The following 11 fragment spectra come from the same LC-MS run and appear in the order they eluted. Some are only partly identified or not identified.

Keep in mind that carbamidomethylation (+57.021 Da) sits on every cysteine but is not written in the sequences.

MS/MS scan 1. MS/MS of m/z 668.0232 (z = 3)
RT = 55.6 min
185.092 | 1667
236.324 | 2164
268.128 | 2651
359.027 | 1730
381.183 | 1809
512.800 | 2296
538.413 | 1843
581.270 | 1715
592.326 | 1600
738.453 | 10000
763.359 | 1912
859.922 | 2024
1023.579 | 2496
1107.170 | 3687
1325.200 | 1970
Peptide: SPAPNNPTLSPSTPPAKTPK, 0.60
Measured neutral mass: 2001.048 Da
Peak assignments: {"y7+": 738.45, "y10+": 1023.58, "b2+": 185.09, "b6+": 581.27}

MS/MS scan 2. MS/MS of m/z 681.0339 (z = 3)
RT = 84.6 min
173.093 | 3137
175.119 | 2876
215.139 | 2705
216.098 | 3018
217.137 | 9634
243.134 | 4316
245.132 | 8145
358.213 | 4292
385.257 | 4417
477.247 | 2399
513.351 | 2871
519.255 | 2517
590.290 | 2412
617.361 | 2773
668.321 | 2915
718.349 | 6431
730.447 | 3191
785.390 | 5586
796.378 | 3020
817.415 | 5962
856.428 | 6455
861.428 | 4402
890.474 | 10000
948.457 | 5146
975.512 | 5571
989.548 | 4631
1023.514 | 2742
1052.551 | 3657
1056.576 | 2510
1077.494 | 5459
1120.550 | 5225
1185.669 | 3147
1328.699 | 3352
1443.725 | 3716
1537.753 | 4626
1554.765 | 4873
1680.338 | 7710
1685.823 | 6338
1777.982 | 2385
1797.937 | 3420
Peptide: STFQAHLAPVVCIDQVKK, 0.90
Formula: C91H149N25O26S
Protein's organism: Rattus norvegicus
Measured neutral mass: 2040.080 Da
Order not fixed by the main ion series: S1-L7, D14-K18
Peak assignments: {"y5+": 617.36, "y6+": 730.45, "y7+": 890.47, "y8+": 989.55, "y10+": 1185.67, "b7+": 785.39, "b8+": 856.43, "b9++": 477.25, "b10+": 1052.55}
Likely also present: MILIQDGSQNTNVDKPLR/3 at m/z 681.36, with y1+ 175.12, b2+ 245.13, b3+ 358.21, y3+ 385.26, y4+ 513.35, y9+ 1056.58, y12+ 1328.70, y13+ 1443.73, y16+ 1797.94

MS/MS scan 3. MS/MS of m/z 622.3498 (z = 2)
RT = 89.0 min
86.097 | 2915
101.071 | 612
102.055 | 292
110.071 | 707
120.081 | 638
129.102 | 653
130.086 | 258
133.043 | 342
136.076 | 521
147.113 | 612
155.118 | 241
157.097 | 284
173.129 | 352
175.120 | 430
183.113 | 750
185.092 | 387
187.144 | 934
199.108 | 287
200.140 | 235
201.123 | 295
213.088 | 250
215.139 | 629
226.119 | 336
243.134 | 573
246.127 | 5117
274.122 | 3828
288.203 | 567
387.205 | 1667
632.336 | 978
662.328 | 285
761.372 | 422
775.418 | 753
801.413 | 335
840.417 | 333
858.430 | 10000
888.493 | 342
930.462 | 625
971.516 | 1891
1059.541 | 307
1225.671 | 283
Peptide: QNLILSDEAIK, 0.75
Measured neutral mass: 1242.685 Da
Peak assignments: {"y1+": 147.11, "y6+": 662.33, "y7+": 775.42, "y8+": 888.49, "y1-H2O+": 129.10, "y1-NH3+": 130.09, "a1+": 101.07, "Imm-L/I": 86.10, "Imm-E": 102.06}
Likely also present: CLLPEGASELR/2 at m/z 622.82, with y1+ 175.12, b2+ 274.12, y2+ 288.20, b3+ 387.21, y6+ 632.34, y8+ 858.43, y9+ 971.52

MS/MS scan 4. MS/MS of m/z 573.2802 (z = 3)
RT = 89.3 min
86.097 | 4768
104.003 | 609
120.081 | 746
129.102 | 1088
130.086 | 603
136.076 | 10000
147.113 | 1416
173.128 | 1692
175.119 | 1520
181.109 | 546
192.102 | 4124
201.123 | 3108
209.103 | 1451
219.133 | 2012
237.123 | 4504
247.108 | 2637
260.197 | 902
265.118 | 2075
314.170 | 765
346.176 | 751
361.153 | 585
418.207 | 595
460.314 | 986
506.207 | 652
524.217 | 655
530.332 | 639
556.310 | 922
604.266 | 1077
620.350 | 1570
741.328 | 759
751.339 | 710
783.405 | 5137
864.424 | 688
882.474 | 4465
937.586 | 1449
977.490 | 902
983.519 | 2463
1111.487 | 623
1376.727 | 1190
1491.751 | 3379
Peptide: RNAFMMLIHADQDR, 0.90
Formula: C72H116N24O21S2
Protein's organism: Rattus norvegicus
Measured neutral mass: 1716.819 Da
Order not fixed by the main ion series: R1-M6, A10-D11, Q12-D13
Peak assignments: {"y1+": 175.12, "y3+": 418.21, "y5+": 604.27, "y6+": 741.33, "b6+": 751.34, "b7+": 864.42, "Imm-L/I": 86.10, "Imm-F": 120.08}
Likely also present: YTVYCSLIK/2 at m/z 573.80, with y1+ 147.11, y2+ 260.20, b2+ 265.12, y4+ 460.31, y6+ 783.41, y7+ 882.47, y8+ 983.52

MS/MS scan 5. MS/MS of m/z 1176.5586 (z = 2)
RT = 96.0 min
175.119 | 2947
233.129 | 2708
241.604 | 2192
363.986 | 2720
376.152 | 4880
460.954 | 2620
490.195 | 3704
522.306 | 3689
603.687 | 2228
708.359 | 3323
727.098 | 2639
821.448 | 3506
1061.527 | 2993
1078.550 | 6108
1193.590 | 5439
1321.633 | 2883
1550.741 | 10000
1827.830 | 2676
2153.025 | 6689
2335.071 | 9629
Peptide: QAPYDNLNDKDQELGEYLAR, 0.90
Formula: C101H154N28O37
Protein's organism: Rattus norvegicus
Measured neutral mass: 2351.103 Da
Order not fixed by the main ion series: Q1-A2, P3-L7, N8-K10, Q12-E13, G15-E16, Y17-A19
Peak assignments: {"y1+": 175.12, "y4+": 522.31, "y6+": 708.36, "y7+": 821.45, "y9+": 1078.55, "y10+": 1193.59, "y13+": 1550.74, "y18+": 2153.03, "y9-NH3+": 1061.53, "internal-PYD": 376.15, "internal-PYDN": 490.20}

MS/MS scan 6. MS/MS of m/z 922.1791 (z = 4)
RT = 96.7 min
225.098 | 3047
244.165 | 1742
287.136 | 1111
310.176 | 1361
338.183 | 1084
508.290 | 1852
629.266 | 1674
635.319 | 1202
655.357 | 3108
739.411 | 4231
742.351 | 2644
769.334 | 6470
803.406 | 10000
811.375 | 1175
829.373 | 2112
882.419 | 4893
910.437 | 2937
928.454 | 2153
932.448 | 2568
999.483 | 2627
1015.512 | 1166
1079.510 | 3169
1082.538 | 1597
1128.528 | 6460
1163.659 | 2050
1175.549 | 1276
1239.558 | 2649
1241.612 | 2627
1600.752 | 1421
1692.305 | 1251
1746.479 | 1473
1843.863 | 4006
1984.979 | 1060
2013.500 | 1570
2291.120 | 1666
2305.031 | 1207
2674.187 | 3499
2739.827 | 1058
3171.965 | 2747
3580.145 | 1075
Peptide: SHLGIFPQNSTSETNRDTEMGTEASILGESGEYK, 0.90
Formula: C154H241N43O60S
Protein's organism: Rattus norvegicus
Measured neutral mass: 3684.687 Da
Order not fixed by the main ion series: S1-H2, G4-I5, P7-S12, E13-A24, S25-I26, G28-E32, Y33-K34
Peak assignments: {"y2+": 310.18, "y7+": 769.33, "y8+": 882.42, "y10+": 1082.54, "b2+": 225.10, "b3+": 338.18, "b5+": 508.29, "b6+": 655.36, "b12++": 635.32, "b25-NH3+": 2674.19}
Likely also present: AYHEQLSVAEITNACFEPANQM(+15.99)VK/3 at m/z 922.77, with b5+ 629.27, b6+ 742.35, y7+ 803.41, b8+ 928.45, y8+ 932.45, b10+ 1128.53, y10+ 1239.56, b11+ 1241.61

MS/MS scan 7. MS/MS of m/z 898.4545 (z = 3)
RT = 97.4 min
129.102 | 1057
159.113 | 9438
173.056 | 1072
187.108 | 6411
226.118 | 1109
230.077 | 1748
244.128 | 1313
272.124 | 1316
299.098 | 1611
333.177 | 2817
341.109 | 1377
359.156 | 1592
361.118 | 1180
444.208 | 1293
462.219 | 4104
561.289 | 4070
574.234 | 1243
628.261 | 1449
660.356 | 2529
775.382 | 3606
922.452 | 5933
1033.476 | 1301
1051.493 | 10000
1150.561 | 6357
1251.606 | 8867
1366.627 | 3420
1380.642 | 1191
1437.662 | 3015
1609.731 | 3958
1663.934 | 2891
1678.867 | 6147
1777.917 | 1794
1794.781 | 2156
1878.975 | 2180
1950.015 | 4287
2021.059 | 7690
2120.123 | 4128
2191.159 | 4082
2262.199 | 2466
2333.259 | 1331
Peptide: CAEAAAVAATVPGSGVGDSGLRPPMVPR, 0.90
Formula: C113H189N35O37S2
Protein's organism: Rattus norvegicus
Measured neutral mass: 2692.342 Da
Order not fixed by the main ion series: C1-E3, P12-R28
Peak assignments: {"y17+": 1678.87, "y18+": 1777.92, "y19+": 1878.98, "y20+": 1950.02, "y21+": 2021.06, "y22+": 2120.12, "y23+": 2191.16, "y24+": 2262.20, "y25+": 2333.26, "b3+": 361.12, "b6+": 574.23, "b27-NH3++": 1251.61, "internal-AEA": 272.12}
Likely also present: SVGDGETVEFDVVEGEK/2 at m/z 898.41, with b2+ 187.11, b3+ 244.13, y3+ 333.18, b4+ 359.16, y4+ 462.22, y5+ 561.29, y6+ 660.36, y7+ 775.38, y8+ 922.45, y9+ 1051.49, y10+ 1150.56, y12+ 1380.64, y15+ 1609.73

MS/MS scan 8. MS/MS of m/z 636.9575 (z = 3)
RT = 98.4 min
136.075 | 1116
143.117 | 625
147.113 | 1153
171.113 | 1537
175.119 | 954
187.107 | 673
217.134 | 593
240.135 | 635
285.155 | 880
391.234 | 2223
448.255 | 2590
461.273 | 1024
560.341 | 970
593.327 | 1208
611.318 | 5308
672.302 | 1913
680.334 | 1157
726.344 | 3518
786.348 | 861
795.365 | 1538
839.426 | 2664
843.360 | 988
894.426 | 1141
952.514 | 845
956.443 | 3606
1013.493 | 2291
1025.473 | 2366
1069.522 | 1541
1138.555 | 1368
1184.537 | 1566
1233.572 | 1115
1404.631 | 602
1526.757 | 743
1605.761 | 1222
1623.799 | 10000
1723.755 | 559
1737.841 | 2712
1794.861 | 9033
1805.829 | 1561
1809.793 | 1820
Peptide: VSDNMSHLMVDFTQER, 0.90
Formula: C79H125N23O28S2
Protein's organism: Rattus norvegicus
Measured neutral mass: 1907.851 Da
Order not fixed by the main ion series: D3-H7, F12-E15
Peak assignments: {"y1+": 175.12, "y5+": 680.33, "y6+": 795.37, "y7+": 894.43, "y8+": 1025.47, "y9+": 1138.56, "y15+": 1809.79, "b2+": 187.11}
Likely also present: LGNPSRSEDILDYGPFK/3 at m/z 636.65, with y1+ 147.11, b2+ 171.11, b3+ 285.16, y3+ 391.23, y4+ 448.26, y5+ 611.32, y6+ 726.34, y7+ 839.43, y8+ 952.51, b9+ 956.44, b10+ 1069.52, y13+ 1526.76, y14+ 1623.80, y15+ 1737.84, y16+ 1794.86

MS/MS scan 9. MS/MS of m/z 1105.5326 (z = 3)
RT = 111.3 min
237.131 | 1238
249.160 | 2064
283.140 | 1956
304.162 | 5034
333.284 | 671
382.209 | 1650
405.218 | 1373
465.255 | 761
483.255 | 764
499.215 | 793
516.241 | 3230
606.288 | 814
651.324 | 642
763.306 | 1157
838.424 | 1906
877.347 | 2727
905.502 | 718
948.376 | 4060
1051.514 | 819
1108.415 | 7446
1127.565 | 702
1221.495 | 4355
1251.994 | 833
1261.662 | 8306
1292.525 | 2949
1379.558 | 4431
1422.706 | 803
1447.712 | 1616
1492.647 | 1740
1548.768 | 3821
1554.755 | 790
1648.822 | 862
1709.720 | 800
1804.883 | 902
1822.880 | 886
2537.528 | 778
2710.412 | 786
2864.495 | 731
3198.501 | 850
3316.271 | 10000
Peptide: LYQNSPLSSHPVVALSELSALCANSCPDER, 0.90
Formula: C140H224N40O49S2
Measured neutral mass: 3313.576 Da
Order not fixed by the main ion series: L1-Q3, N4-S5, P6-H10, P11-E17, S25-C26, P27-D28, E29-R30
Peak assignments: {"y2+": 304.16, "y4+": 516.24, "y6+": 763.31, "y7+": 877.35, "y8+": 948.38, "y9+": 1108.42, "y10+": 1221.50, "y11+": 1292.53, "y12+": 1379.56, "y13+": 1492.65, "b3+": 405.22, "b5+": 606.29, "b10+": 1127.57, "y4-NH3+": 499.22, "a2+": 249.16}

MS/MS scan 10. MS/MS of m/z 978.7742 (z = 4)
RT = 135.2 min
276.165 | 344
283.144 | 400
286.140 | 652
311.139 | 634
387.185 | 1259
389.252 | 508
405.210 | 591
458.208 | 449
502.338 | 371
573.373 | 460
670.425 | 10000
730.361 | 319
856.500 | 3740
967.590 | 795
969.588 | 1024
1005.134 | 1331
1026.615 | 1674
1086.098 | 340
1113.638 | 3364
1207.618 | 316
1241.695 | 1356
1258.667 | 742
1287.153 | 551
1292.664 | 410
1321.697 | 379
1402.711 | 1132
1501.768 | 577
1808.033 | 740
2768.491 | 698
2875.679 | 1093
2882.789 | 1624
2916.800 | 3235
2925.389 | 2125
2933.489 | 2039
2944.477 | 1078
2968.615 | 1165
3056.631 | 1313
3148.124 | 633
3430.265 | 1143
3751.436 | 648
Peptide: GDITSTEQLAQEMLIISHHPSLVAVQSGLWPALLTR, 0.90
Formula: C174H283N47O53S
Protein's organism: Rattus norvegicus
Measured neutral mass: 3911.068 Da
Order not fixed by the main ion series: G1-I3, S5-Q11, E12-H19, P20-V25, T35-R36
Peak assignments: {"y2+": 276.17, "y3+": 389.25, "y4+": 502.34, "y5+": 573.37, "y6+": 670.43, "y7+": 856.50, "y8+": 969.59, "y9+": 1026.62, "y10+": 1113.64, "y11+": 1241.70, "y17+": 1808.03, "y25+": 2768.49, "b3+": 286.14, "b4+": 387.19, "b29+": 3056.63}

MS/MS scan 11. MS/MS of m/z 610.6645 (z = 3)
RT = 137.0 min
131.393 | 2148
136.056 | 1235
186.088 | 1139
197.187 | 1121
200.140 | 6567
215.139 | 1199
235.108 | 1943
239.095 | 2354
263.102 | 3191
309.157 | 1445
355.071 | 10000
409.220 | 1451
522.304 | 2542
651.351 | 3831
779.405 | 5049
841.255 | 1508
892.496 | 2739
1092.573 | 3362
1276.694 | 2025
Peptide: NLPAGTLAAELQEIFSR, 0.90
Formula: C81H132N22O26
Protein's organism: Rattus norvegicus
Measured neutral mass: 1828.972 Da
Order not fixed by the main ion series: N1-T6, L7-A8, A9-E10, F15-R17
Peak assignments: {"y3+": 409.22, "y4+": 522.30, "y5+": 651.35, "y6+": 779.41, "y7+": 892.50, "y9+": 1092.57, "y11+": 1276.69, "a2+": 200.14, "internal-TL": 215.14, "internal-FS": 235.11}

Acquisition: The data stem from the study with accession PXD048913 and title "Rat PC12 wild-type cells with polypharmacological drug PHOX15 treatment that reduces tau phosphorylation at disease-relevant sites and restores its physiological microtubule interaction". Source organism: Rattus norvegicus. Proteolytic enzyme: trypsin. The instrument in this experiment was Q Exactive.